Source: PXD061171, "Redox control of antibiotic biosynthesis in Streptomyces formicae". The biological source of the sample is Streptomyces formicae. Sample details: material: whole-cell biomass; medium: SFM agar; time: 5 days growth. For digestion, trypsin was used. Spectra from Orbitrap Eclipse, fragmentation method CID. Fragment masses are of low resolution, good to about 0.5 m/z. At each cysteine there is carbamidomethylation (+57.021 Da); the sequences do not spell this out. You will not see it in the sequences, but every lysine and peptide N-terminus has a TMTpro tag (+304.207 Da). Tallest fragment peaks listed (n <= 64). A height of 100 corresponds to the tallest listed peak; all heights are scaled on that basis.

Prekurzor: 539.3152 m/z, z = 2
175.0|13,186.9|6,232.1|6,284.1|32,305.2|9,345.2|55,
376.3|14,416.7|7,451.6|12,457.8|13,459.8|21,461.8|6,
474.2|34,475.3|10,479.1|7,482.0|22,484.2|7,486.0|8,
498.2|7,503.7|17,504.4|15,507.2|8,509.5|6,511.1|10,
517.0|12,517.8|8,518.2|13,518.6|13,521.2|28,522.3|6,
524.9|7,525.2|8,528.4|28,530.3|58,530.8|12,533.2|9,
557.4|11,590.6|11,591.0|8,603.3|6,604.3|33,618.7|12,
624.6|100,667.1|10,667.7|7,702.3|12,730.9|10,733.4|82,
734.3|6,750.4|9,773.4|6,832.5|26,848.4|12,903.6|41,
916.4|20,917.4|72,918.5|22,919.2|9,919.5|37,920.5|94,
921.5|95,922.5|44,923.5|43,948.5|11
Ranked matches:
- AVEEVAR | 99%
Modifications: only the fixed ones
Elemental formula: C40[13C]7H81N11[15N]2O15
Calculated monoisotopic mass: 1076.6151 Da
Cleavages seen: 6 of 6
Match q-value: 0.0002
Measured neutral mass: 1076.616 Da
Residues the ladder does not order: none
Interpreted peaks: 175.0 = y1, 345.2 = y3, 376.3 = b1, 474.2 = y4, 530.3 = prec-H2O++, 603.3 = y5, 604.3 = b3, 702.3 = y6, 733.4 = b4, 734.3 = b4 isotope, 832.5 = b5, 903.6 = b6